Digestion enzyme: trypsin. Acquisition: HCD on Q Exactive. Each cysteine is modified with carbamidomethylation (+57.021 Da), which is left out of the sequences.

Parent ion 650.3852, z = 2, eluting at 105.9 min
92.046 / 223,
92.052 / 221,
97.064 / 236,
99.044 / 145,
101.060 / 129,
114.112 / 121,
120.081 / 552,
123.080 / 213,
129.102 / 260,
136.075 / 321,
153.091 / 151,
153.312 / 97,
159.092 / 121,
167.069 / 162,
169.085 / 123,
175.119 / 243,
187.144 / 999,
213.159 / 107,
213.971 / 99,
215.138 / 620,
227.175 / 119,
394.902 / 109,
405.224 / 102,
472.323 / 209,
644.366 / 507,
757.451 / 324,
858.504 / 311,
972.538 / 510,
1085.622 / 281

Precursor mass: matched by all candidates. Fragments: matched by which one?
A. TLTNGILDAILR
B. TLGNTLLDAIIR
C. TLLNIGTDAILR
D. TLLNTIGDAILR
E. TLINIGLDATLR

Candidate D: TLLNTIGDAILR. b and y ions matched in the spectrum: 4 for A, 4 for B, 6 for C, 8 for D and 5 for E.

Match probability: 0.99
Fragment annotation:
a2+	187.144
b2+	215.138
y9+	972.538
y6+	644.366
y7+	757.451
y8+	858.504
y10+	1085.622
y1+	175.119
y4+	472.323
internal LL	227.175